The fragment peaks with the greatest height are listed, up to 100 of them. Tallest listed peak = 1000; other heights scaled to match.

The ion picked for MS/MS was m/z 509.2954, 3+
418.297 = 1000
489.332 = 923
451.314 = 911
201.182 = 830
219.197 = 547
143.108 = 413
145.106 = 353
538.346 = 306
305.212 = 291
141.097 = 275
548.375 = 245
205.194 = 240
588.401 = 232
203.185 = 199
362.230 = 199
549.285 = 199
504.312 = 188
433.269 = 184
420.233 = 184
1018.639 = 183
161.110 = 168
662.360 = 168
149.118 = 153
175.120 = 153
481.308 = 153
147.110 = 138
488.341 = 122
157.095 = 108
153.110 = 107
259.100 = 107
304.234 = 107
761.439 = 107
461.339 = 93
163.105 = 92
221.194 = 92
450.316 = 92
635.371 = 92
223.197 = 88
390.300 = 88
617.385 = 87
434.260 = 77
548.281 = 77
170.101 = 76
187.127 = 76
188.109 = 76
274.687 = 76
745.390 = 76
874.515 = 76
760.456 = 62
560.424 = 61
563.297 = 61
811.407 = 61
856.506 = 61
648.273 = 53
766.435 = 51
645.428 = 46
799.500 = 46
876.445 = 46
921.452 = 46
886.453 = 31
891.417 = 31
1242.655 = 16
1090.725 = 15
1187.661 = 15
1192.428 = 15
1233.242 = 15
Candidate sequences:
1. [iTRAQ8plex]-LAVGDNNSK[iTRAQ8plex] (secure)
PTMs: an iTRAQ 8-plex tag on the N-terminus and an iTRAQ 8-plex tag on K9; Formula: C51[13C]14H112N18[15N]2O21; Calculated mass: 1524.8721 Da; Mass error: -5.1 ppm; Share of listed intensity explained: 36%; Bond coverage: 7 of 8; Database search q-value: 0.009; Protein match: Ras GTPase-activating-like protein IQGAP1 (IQGAP1, P46940); Protein positions: 676-684; Taxon: Homo sapiens; Observed mass: 1524.864 Da
Labelled peaks: 451.314: y1, 538.346: y2, 766.435: y4, 418.297: b1, 489.332: b2, 588.401: b3, 645.428: b4, 760.456: b5, 635.371: y3-NH3, 921.452: y6-NH3, 390.300: a1, 461.339: a2, 305.212: intact tag

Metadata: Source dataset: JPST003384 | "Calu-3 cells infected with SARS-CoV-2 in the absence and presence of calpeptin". Sampled organism(s): Homo sapiens. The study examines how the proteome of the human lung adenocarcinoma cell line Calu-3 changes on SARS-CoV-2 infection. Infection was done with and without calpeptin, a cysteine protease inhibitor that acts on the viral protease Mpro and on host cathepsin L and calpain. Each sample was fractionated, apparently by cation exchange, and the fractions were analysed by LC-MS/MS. The sample: strain: Calu-3; material: cells. Proteins were cut into peptides with trypsin. Mass spectrometer used: TripleTOF 5600.